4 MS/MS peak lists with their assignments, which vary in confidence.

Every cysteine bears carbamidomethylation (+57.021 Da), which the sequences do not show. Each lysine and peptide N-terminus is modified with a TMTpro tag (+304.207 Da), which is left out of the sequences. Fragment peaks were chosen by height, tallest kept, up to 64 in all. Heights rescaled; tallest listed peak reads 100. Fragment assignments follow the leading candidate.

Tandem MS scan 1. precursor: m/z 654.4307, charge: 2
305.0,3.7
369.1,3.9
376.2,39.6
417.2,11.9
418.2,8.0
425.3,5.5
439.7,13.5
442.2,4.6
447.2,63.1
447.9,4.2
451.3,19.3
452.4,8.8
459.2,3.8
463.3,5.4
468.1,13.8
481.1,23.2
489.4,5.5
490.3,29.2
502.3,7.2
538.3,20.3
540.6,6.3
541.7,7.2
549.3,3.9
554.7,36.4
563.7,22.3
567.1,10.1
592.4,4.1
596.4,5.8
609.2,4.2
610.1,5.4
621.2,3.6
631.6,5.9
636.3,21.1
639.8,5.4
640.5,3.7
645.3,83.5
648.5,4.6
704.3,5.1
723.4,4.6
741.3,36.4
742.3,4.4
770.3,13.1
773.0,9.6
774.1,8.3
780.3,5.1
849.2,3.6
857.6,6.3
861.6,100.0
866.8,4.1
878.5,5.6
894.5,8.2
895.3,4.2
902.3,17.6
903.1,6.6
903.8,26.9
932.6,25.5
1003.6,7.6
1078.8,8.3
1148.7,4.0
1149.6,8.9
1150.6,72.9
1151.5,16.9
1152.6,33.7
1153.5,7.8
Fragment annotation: none
Peptide call: none found

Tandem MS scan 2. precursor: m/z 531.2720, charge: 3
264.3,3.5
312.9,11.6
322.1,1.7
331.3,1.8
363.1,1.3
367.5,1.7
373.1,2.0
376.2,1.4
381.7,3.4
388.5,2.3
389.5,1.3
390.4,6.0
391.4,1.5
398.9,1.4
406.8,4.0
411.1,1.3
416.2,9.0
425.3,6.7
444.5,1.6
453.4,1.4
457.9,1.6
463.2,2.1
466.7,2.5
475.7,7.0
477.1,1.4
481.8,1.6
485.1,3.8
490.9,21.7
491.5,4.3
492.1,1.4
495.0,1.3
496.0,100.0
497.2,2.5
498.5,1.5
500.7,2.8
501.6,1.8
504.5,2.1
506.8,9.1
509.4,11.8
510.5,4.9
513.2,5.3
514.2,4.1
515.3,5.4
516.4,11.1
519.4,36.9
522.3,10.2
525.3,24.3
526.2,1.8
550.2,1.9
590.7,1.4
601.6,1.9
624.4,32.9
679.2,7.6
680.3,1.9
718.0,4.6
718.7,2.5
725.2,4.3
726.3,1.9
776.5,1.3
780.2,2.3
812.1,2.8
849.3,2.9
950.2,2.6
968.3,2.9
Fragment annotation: [(264.3, "y4++"), (624.4, "y5 +P"), (312.9, "y5++"), (725.2, "y6 +T"), (406.8, "y7++ +S"), (463.2, "b2 +SA"), (679.2, "b4 +SE"), (509.4, "y4-H2O"), (525.3, "precursor-H2O+++"), (510.5, "y4-H2O 13C"), (680.3, "b4 13C"), (726.3, "y6 13C")]
Peptide call: SASETSTPHNTR (high)
Chemical formula: C58[13C]7H107N19[15N]2O25; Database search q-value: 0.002; Order not shown by the fragments: S1-A2, S3-E4, H9-R12

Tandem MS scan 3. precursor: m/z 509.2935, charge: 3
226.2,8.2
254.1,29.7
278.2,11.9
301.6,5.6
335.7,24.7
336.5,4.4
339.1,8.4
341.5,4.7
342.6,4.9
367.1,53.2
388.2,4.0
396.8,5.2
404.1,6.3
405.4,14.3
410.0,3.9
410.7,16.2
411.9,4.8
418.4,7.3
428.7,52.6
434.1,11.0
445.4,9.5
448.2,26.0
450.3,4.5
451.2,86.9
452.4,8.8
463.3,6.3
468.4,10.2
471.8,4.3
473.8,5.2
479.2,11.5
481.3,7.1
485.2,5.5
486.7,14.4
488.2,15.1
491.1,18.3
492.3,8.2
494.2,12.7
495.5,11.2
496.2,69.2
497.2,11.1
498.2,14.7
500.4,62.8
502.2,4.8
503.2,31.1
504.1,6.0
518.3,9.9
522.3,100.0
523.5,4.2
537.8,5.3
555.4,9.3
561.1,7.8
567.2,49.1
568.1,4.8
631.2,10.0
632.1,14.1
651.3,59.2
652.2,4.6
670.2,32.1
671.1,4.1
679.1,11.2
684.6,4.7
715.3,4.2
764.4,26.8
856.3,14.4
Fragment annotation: [(518.3, "y4"), (631.2, "y5 +L"), (856.3, "y7 +PQ"), (428.7, "y7++"), (486.7, "y8++ +D"), (278.2, "b2++ +IH"), (670.2, "b3 +D"), (335.7, "b3++"), (448.2, "b5++ +PQ"), (561.1, "b7++ +LL"), (503.2, "precursor-H2O+++"), (671.1, "b3 13C")]
Peptide call: IHDPQLLTER (low)

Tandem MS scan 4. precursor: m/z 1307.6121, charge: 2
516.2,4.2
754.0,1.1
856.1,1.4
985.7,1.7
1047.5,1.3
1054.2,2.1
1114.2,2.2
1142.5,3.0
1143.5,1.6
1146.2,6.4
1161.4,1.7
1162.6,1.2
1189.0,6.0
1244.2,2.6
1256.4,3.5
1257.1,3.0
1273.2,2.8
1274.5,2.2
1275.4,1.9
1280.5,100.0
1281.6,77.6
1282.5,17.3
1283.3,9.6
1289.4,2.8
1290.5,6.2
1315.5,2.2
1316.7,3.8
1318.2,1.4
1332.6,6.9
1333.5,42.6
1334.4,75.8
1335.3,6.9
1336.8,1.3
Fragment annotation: none
Peptide call: unknown

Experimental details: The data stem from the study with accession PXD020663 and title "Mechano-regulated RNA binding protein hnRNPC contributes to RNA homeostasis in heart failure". The sample analysed here came from Homo sapiens. The study asks how extracellular matrix remodelling in heart failure changes the RNA-binding protein hnRNPC, its localisation to the sarcomeric Z-disk, and alternative splicing. The proteomics part uses hnRNPC immunoprecipitation and TMT-labelled quantitative proteomics. Proteolysis was carried out with trypsin. Note that the data were acquired on Orbitrap Fusion Lumos with CID fragmentation. Fragments were measured at unit resolution, so match them within 0.5 m/z.